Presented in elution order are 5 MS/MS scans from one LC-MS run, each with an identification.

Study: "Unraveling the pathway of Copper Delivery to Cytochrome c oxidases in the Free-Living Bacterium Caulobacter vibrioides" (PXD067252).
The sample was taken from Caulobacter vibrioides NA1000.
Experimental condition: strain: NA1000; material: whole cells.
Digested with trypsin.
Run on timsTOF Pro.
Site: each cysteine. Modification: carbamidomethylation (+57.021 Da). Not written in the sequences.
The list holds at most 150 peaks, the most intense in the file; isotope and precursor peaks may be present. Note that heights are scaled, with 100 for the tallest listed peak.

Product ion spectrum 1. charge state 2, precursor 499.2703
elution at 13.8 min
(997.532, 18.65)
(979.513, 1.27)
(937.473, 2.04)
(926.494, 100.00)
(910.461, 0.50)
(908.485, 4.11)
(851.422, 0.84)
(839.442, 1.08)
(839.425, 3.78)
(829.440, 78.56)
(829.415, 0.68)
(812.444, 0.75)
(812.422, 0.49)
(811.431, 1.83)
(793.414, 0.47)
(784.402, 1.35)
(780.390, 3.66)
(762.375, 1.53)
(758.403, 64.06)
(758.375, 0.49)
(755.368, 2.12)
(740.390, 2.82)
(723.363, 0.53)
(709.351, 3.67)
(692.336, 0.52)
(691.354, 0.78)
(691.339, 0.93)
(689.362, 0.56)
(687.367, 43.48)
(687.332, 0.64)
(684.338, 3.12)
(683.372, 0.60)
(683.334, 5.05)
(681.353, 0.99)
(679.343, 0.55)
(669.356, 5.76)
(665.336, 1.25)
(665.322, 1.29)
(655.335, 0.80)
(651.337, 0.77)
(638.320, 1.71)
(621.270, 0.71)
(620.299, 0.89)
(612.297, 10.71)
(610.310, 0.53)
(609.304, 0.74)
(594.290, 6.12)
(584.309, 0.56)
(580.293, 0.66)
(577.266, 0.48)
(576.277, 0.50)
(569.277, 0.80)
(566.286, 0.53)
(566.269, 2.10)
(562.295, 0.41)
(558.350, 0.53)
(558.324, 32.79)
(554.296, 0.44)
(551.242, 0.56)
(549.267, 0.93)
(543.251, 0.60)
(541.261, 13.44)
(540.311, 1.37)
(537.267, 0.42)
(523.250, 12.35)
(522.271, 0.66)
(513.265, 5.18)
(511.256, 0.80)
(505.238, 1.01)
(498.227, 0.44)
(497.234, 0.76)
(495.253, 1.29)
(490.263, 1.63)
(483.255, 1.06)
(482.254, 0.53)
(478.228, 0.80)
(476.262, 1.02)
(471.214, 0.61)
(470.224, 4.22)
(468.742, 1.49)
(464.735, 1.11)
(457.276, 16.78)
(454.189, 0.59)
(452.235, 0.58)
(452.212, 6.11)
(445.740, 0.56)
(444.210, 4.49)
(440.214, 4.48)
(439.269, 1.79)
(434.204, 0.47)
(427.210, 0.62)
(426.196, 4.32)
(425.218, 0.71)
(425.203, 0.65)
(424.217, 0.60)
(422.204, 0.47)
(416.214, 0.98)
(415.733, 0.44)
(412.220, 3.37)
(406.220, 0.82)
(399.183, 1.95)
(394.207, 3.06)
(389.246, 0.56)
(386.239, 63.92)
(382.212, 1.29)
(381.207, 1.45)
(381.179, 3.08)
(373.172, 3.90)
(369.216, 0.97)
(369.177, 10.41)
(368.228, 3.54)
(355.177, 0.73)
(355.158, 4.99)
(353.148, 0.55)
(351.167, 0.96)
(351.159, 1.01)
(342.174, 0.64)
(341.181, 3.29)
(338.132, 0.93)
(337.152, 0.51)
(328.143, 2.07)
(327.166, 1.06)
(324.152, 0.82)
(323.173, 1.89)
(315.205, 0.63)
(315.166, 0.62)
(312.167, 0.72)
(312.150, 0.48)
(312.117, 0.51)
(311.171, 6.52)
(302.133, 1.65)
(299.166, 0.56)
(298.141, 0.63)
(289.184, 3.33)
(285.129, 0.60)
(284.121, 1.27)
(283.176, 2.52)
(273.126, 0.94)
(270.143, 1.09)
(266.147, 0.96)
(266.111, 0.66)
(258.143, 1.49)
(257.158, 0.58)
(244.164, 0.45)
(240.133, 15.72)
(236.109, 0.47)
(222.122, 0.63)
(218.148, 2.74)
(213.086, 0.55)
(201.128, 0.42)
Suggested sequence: APAAETAPAAK
Assignment confidence: 99%
Cleavages seen: 10 of 10
Interpreted peaks: y2 218.15 | y3 289.18 | y4 386.24 | y5 457.28 | y6 558.32 | y7 687.37 | y8 758.40 | y9 829.44 | y10 926.49 | b3 240.13 | b4 311.17 | b5 440.21 | b6 541.26 | b7 612.30 | b8 709.35 | b9 780.39 | b10 851.42 | y4-H2O 368.23 | y4-NH3 369.22 | y6-H2O 540.31 | y7-H2O 669.36 | y8-H2O 740.39 | y9-H2O 811.43 | y9-H2O++ 406.22 | y10-H2O 908.49 | b3-H2O 222.12 | b5-H2O 422.20 | b6-H2O 523.25 | b7-H2O 594.29 | b8-H2O 691.34 | b9-H2O 762.38 | a4 283.18 | a5 412.22 | a6 513.27 | a8 681.35 | precursor-H2O++ 490.26 | precursor 997.53 | int TAP 270.14 | int AET-H2O 284.12 | int AET 302.13 | int TAPA 341.18 | int PAAE 369.18 | int AAET 373.17 | int PAAET 470.22 | b8-H2O isotope 692.34

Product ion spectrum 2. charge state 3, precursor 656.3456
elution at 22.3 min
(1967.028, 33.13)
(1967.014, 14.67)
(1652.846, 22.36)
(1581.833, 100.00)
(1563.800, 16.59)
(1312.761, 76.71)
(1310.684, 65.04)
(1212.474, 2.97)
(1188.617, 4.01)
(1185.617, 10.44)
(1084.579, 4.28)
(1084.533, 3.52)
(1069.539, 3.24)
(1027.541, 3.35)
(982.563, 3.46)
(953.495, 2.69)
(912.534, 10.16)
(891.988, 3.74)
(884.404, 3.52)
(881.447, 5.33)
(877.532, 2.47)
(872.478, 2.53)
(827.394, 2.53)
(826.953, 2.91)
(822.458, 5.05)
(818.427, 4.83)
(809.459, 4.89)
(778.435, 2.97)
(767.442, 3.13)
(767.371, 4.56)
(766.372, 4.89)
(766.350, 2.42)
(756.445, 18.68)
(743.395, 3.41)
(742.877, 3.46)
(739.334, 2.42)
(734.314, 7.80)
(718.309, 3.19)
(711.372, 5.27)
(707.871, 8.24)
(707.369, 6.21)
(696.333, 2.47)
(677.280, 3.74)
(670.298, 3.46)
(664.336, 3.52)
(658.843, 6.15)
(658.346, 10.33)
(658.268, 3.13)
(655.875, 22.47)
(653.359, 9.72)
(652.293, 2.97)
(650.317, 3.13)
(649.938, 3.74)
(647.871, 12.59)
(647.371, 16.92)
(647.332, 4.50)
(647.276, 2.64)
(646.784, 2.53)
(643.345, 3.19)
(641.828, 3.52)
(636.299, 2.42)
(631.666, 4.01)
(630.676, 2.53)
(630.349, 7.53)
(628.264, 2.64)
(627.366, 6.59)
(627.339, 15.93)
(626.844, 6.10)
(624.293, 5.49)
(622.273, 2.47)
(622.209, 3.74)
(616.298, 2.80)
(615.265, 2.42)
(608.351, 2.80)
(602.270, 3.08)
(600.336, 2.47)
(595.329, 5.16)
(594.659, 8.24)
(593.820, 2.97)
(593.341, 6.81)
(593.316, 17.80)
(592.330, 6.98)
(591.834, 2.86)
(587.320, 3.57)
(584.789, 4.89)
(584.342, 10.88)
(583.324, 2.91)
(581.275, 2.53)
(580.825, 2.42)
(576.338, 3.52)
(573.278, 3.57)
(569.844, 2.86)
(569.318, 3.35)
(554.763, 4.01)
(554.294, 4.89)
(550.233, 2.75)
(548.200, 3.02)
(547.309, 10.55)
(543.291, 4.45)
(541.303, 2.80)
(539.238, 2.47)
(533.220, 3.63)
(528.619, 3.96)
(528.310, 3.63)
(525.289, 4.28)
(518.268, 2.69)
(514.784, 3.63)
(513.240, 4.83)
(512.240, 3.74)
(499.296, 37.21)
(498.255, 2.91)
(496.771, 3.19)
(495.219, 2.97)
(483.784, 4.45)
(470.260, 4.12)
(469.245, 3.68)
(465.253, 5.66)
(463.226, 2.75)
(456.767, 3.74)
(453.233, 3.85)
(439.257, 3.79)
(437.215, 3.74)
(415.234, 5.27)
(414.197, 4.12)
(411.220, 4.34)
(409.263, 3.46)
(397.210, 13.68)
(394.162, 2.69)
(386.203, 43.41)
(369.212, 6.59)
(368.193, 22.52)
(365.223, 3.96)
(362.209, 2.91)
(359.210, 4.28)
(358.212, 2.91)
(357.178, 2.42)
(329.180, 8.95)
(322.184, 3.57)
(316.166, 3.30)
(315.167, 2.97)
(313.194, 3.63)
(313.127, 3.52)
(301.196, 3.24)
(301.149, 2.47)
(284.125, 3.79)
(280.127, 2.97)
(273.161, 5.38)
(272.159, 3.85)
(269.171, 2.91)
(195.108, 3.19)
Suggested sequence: GEKAPAVETGDGVKEPLNR
Assignment confidence: 99%
Cleavages seen: 11 of 18
Interpreted peaks: y4 499.30 | y6 756.45 | y8 912.53 | y8++ 456.77 | y9 1027.54 | y10 1084.58 | y11 1185.62 | y11++ 593.32 | y13++ 707.37 | y14++ 742.88 | y15 1581.83 | y16 1652.85 | b3 315.17 | b4 386.20 | b6 554.29 | b7 653.36 | y11-NH3++ 584.79 | y15-H2O 1563.80 | y16-NH3++ 818.43 | b4-H2O 368.19 | b5-H2O 465.25 | precursor 1967.01 | int EKA 329.18 | int PAVE 397.21 | int PAVET 498.26 | y11++ isotope 593.82 | y13++ isotope 707.87

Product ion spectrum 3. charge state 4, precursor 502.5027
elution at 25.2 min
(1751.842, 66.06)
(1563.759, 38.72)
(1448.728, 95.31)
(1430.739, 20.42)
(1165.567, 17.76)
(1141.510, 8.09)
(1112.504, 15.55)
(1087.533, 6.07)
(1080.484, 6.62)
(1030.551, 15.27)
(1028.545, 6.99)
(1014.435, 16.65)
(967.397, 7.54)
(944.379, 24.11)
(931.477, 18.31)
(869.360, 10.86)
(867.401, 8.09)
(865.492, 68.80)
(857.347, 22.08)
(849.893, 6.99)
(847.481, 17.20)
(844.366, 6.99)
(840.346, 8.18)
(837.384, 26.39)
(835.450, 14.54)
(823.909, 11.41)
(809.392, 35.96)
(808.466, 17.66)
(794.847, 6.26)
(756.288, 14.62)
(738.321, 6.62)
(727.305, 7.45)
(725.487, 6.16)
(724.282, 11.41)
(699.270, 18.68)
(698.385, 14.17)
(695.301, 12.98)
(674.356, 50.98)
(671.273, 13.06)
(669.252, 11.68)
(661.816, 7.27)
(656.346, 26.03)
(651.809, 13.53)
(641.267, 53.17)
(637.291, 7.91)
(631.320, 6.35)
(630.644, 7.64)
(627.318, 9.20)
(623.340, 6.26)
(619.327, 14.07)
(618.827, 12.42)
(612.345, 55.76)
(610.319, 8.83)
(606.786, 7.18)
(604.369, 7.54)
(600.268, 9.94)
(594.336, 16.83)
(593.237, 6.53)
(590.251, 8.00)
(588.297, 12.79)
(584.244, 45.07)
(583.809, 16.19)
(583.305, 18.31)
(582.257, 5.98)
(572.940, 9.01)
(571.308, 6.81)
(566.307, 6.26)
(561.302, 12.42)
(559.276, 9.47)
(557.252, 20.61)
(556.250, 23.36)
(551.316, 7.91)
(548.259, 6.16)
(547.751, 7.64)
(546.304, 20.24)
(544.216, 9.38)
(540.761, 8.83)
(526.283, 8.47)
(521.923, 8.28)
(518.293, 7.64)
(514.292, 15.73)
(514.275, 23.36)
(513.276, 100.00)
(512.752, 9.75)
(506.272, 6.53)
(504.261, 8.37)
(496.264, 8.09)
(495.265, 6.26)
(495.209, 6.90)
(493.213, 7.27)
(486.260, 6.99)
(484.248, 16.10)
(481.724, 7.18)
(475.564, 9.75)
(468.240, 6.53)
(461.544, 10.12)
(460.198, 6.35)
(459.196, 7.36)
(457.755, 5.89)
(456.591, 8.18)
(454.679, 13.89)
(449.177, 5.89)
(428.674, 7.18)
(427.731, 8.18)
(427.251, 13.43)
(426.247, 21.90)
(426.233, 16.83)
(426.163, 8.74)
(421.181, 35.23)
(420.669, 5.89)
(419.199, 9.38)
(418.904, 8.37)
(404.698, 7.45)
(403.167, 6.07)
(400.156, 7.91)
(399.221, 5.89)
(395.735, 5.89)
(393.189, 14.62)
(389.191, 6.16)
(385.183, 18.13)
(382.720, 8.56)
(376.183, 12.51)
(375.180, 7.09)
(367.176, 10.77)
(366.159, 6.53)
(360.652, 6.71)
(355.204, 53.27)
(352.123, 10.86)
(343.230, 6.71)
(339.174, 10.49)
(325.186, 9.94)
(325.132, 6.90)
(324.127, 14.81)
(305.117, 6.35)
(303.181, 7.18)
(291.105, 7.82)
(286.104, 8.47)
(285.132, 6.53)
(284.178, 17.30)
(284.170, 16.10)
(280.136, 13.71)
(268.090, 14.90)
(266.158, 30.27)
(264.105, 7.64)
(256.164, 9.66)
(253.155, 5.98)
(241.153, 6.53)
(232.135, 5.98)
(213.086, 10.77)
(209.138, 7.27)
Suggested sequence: VGVSTDPDAHYGPVVSAAHK
Assignment confidence: 99%
Cleavages seen: 13 of 19
Interpreted peaks: y2 284.17 | y3 355.20 | y4 426.25 | y5 513.28 | y6 612.35 | y8 808.47 | y9 865.49 | y10 1028.55 | y11++ 583.31 | y12++ 618.83 | y14 1448.73 | y15 1563.76 | y15+++ 521.92 | y17 1751.84 | b3 256.16 | b6 559.28 | b12++ 600.27 | y2-H2O 266.16 | y5-H2O 495.27 | y6-H2O 594.34 | y8-H2O++ 395.74 | y9-H2O 847.48 | y10-NH3++ 506.27 | y12-NH3++ 610.32 | y14-H2O 1430.74 | y16-H2O++ 823.91 | y17-H2O++ 867.40 | b4-H2O 325.19 | b5-H2O 426.23 | int DAH 324.13 | int PDAH 421.18 | int PDAHY 584.24 | int PDAHYG 641.27 | int DAH isotope 325.13 | y4 isotope 427.25 | y5 isotope 514.28 | y11++ isotope 583.81 | y12++ isotope 619.33

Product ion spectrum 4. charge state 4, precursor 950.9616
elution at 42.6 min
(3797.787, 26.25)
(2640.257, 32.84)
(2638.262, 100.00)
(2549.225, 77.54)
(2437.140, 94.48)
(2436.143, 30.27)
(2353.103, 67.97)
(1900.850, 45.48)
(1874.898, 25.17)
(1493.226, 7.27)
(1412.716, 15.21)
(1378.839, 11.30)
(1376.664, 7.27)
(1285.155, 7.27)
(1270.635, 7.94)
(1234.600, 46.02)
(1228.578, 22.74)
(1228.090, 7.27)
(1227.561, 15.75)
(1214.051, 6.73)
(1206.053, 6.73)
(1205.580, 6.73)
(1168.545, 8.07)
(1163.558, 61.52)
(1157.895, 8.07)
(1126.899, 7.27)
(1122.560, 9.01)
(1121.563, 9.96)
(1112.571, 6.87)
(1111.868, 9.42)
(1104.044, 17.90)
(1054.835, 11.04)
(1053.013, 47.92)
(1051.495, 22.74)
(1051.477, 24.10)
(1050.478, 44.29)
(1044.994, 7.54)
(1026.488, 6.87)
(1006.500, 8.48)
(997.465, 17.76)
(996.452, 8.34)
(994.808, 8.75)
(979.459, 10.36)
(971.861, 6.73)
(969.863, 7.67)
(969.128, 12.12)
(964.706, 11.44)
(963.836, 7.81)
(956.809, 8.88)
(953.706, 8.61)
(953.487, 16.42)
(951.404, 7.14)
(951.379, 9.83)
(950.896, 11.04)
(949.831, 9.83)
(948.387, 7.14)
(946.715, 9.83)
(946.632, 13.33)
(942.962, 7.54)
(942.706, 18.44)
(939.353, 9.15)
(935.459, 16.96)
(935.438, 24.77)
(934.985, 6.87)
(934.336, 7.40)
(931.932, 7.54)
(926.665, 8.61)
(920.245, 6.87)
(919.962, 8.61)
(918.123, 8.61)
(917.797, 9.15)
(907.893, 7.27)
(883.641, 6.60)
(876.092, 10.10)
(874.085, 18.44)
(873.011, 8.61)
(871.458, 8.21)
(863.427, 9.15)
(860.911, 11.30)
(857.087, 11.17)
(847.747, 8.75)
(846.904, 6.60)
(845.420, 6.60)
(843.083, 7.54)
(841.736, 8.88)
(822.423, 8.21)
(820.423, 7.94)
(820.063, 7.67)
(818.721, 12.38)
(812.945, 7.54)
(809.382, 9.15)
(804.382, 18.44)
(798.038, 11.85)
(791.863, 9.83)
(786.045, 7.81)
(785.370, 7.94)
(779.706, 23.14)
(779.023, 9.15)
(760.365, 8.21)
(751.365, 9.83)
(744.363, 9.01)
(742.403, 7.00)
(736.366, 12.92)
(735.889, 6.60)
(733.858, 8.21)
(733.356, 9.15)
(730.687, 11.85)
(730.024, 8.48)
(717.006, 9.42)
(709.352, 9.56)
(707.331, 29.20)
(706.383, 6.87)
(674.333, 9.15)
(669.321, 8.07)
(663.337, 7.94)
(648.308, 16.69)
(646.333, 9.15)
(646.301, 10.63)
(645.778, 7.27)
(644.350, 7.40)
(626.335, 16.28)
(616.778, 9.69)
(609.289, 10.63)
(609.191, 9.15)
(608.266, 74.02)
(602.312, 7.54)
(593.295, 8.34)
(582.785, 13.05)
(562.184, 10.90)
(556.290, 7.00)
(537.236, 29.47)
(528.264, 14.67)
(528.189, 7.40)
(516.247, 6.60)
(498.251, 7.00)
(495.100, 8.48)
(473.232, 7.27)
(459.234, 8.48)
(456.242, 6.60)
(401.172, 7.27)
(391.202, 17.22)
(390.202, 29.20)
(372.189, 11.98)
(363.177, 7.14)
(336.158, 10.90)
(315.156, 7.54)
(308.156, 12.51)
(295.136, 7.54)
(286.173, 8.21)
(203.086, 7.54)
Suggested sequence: DAGVIHIDGGSVTNEDKPADLTM(ox)TLALDDLVAM(ox)GEGK
Assignment confidence: 90%
Cleavages seen: 19 of 36
Interpreted peaks: y4 390.20 | y5 537.24 | y6 608.27 | y7 707.33 | y8 820.42 | y10 1050.48 | y11 1163.56 | y12 1234.60 | y13++ 674.33 | y35+++ 1205.58 | b5 456.24 | b6 593.30 | b7 706.38 | b10 935.46 | b12 1121.56 | b15++ 733.36 | b20++ 996.45 | b21++ 1053.01 | b23 2353.10 | b24++ 1227.56 | b24+++ 818.72 | b26 2638.26 | b27+++ 917.80 | y4-H2O 372.19 | y5-CH4SO 473.23 | y9-CH4SO 871.46 | y12-NH3++ 609.29 | b10-H2O++ 459.23 | b23-NH3++ 1168.55 | b24-H2O 2436.14 | b24-NH3 2437.14 | b25-H2O 2549.23 | precursor-NH3++++ 946.72 | b15++ isotope 733.86 | b27+++ isotope 918.12 | y10 isotope 1051.48 | b12 isotope 1122.56

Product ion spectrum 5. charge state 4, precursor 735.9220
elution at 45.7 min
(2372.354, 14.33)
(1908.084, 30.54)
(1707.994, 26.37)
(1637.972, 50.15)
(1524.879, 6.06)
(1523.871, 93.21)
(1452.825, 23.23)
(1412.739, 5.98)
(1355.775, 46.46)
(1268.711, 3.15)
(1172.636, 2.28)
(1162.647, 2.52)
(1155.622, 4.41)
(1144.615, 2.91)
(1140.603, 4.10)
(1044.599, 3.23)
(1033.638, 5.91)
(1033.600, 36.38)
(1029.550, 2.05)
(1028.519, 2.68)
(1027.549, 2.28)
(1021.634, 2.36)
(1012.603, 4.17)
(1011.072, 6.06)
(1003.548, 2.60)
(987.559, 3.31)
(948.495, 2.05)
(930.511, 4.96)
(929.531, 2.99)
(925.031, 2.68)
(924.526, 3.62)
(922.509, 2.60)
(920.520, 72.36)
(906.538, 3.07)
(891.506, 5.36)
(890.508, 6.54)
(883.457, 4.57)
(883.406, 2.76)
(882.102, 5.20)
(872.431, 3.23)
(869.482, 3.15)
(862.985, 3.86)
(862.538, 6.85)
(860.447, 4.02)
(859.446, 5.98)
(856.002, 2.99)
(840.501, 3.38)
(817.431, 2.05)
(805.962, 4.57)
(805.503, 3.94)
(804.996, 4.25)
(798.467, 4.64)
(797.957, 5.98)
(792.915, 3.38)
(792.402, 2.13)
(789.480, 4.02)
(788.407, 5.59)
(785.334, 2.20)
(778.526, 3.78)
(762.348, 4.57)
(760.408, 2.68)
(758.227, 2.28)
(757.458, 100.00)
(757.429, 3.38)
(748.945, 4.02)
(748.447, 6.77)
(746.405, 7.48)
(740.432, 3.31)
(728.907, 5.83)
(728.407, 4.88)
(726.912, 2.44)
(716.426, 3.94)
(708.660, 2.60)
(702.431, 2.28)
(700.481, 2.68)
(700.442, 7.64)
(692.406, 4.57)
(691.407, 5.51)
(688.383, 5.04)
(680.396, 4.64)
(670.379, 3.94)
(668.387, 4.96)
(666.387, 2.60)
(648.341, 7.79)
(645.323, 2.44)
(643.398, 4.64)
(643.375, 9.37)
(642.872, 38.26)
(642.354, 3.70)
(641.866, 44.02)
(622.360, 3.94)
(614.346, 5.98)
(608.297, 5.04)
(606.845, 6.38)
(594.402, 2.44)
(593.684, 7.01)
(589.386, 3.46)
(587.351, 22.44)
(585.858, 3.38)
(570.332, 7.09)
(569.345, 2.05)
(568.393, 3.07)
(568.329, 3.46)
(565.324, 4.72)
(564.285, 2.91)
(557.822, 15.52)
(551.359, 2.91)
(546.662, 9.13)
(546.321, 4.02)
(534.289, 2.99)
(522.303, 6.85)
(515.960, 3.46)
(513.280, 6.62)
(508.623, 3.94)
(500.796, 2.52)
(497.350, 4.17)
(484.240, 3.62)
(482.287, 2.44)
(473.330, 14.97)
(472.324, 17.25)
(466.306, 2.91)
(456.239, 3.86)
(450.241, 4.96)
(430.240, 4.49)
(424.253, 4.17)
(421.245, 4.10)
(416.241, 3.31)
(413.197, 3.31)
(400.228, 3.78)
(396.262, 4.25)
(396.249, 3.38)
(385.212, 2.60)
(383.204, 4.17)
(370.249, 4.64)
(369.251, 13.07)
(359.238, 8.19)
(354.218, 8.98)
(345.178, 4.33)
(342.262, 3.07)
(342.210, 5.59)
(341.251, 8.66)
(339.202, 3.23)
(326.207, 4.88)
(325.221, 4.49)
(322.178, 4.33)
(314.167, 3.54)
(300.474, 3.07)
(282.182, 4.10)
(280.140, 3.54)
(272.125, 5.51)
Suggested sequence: ALALKPNPTHAAVAPALAAEIYGLDILAR
Assignment confidence: 99%
Cleavages seen: 19 of 28
Interpreted peaks: y3 359.24 | y4 472.32 | y5 587.35 | y6 700.44 | y7 757.46 | y8 920.52 | y9 1033.60 | y10 1162.65 | b4 369.25 | b5 497.35 | b6 594.40 | b9 906.54 | b10++ 522.30 | b11++ 557.82 | b14 1355.78 | b15 1452.83 | b15++ 726.91 | b16 1523.87 | b16+++ 508.62 | b17+++ 546.32 | b18 1707.99 | b19+++ 593.68 | b20 1908.08 | b21++ 1011.07 | y3-NH3 342.21 | y5-H2O 569.35 | y5-NH3 570.33 | y7-NH3 740.43 | y10-H2O 1144.62 | y17-H2O++ 869.48 | b7-NH3 691.41 | int AAE 272.13 | int HAA 280.14 | int PAL 282.18 | int AVAP 339.20 | int PALAA 424.25 | b7-NH3 isotope 692.41 | b16 isotope 1524.88